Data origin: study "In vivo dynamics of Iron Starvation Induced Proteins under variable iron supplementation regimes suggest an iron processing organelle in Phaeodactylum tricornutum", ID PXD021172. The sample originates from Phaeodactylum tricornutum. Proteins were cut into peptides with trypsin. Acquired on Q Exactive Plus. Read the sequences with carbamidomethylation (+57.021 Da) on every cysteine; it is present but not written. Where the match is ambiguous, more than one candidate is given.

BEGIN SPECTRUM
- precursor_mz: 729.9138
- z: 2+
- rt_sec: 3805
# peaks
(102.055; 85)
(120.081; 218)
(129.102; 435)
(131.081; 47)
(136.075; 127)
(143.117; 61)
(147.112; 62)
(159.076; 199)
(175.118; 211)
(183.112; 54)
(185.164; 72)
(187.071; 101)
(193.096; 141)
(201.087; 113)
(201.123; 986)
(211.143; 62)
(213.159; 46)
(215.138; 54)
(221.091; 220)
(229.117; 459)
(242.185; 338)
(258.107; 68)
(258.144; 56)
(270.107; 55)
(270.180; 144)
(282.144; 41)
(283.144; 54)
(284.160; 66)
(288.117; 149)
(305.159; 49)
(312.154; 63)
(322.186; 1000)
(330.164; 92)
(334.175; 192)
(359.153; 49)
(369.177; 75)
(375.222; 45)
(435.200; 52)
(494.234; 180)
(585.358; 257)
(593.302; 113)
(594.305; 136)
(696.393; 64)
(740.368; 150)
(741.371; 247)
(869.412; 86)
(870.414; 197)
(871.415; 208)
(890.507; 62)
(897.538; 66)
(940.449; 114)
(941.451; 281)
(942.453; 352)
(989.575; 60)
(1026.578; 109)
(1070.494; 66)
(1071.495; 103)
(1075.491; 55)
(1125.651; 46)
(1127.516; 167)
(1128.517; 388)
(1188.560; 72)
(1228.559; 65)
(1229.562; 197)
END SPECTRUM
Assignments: y1 at 147.112; y3 at 375.222; y5 at 585.358; y8 at 897.538; y9 at 1026.578; y10 at 1125.651; b2 at 221.091; b3 at 334.175; y1-H2O at 129.102; y2-H2O at 258.144; y6-NH3 at 696.393; a2 at 193.096; imm. E at 102.055; imm. Y at 136.075
Ranking:
- GYLVEALQPLVEK (90%)
Mods: none | Elemental formula: C68H111N15O20 | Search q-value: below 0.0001 | Measured neutral mass: 1457.813 Da | Order not fixed by the main ion series: G1-Y2, A6-Q8, P9-L10, V11-E12